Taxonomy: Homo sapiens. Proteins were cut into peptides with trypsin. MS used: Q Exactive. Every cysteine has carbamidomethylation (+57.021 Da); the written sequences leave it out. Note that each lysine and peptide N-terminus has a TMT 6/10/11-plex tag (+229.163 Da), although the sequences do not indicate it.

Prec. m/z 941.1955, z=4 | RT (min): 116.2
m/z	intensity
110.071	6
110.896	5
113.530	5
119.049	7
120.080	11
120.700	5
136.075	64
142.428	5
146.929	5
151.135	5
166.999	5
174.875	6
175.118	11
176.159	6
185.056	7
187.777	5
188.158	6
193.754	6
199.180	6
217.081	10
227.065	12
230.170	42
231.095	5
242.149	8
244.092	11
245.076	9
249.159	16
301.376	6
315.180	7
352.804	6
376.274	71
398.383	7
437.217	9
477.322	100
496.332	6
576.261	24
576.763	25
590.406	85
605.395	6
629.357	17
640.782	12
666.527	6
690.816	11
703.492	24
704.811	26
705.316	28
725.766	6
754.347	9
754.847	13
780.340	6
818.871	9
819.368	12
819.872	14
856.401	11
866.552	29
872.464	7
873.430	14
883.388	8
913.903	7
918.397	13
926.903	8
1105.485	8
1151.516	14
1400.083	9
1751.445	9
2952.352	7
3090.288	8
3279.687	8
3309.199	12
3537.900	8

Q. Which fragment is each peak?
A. 376.274: y1 +K | 477.322: y2 +T | 590.406: y3 +L | 703.492: y4 +I | 866.552: y5 +Y | 629.357: b3 +RQD | 315.180: b3++ | 873.430: b5 +ED | 437.217: b5++ | 1151.516: b7 +YD | 576.261: b7++ | 640.782: b8++ +E | 704.811: b9++ +Q | 754.347: b10++ +V | 818.871: b11++ +E | 883.388: b12++ +E | 926.903: b13++ +S | 856.401: b5-NH3 | 918.397: b13-NH3++ | 217.081: int ES | 227.065: int DE-H2O | 242.149: int LQ | 244.092: int QD | 245.076: int DE | 136.075: imm. Y | 230.170: cleaved tag | 576.763: b7++ iso1 | 705.316: b9++ iso1 | 754.847: b10++ iso1 | 819.368: b11++ iso1 | 819.872: b11++ iso2

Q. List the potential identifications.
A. RQDEDYDEQVEESLQDEDDNDVYILTK (0.99)

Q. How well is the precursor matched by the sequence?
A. theoretical_mz=941.1943; error=+1.3 ppm.

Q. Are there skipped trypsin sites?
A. Yes: after R1 (1 in all).

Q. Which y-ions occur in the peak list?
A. y1, y2, y3, y4 and y5.

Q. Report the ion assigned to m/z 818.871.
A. m/z 818.871, ion b11++, the first 11 residues (RQDEDYDEQVE), charge 2+.